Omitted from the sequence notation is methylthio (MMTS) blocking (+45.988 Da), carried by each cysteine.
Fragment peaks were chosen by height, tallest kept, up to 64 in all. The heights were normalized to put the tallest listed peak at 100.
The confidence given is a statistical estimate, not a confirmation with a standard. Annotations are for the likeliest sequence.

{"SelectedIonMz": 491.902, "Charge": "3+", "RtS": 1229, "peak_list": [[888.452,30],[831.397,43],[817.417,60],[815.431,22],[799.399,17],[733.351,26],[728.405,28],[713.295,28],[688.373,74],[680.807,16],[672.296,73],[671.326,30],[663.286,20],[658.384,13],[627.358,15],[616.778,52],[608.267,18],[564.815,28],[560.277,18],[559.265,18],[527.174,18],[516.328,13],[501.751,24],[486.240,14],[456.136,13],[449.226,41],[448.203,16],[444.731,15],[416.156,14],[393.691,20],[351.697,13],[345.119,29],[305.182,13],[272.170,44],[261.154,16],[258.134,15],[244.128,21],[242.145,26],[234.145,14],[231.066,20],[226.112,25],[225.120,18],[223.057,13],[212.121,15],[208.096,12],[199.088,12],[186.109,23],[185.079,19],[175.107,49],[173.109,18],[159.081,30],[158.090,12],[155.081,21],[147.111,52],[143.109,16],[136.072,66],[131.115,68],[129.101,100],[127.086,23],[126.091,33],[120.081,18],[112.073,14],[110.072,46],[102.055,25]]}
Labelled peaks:
147.111: y1 +K
261.154: y2 +N
516.328: y4 +RV
688.373: y6 +GD
817.417: y7 +E
888.452: y8 +A
444.731: y8^2
501.751: y9^2 +N
559.265: y10^2 +D
616.778: y11^2 +D
680.807: y12^2 +Q
129.101: y1-18
244.128: y2-17
799.399: y7-18
608.267: y11-17^2
672.296: y12-17^2
225.120: b2-17
102.055: Imm-E
Putative peptide: LQDDNAEGDRVNK - 99%
PTMs: none | Formula: C58H96N20O25 | Calculated monoisotopic mass: 1472.6855 Da | Intensity explained: 37% | Bonds covered: 10 of 12 | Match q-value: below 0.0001 | Protein match: Nucleoporin 205 (NUP205, E1BV83) | Location: 1735-1747 | Stretches of unproven order: G8-D9, R10-V11

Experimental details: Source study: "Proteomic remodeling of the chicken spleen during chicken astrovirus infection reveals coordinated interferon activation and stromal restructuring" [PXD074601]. The specimen is from Gallus gallus. Sample details: strain: specific-pathogen-free White Leghorn; material: spleen; time: 4 days post-infection. The peptides result from digestion with trypsin. Source instrument: Q Exactive.